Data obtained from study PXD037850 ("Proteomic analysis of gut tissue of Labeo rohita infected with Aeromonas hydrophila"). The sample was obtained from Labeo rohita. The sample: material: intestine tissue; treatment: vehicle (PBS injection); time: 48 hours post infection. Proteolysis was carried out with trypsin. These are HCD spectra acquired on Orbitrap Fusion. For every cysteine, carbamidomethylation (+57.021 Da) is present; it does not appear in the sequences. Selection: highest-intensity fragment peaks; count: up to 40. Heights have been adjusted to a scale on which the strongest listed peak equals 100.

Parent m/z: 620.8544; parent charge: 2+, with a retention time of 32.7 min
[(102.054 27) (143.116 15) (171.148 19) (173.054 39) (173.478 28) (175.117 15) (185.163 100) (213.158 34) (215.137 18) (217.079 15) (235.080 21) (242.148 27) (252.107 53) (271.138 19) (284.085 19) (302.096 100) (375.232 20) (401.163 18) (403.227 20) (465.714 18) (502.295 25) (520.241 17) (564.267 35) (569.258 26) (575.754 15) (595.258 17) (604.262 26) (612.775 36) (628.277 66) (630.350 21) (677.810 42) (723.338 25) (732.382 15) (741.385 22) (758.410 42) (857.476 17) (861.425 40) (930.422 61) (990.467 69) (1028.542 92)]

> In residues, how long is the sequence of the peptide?
The peptide has 11 residues.

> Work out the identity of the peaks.
403.23 y3 +QQK, 502.30 y4 +V, 630.35 y5 +Q, 758.41 y6 +Q, 857.48 y7 +V, 1028.54 y9 +GN, 213.16 b2 +LV, 741.39 y6-NH3, 185.16 a2, 271.14 internal VGN

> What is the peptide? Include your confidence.
LVGNVQQVQQK, probability 99%

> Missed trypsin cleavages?
No missed cleavages.

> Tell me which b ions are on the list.
b2.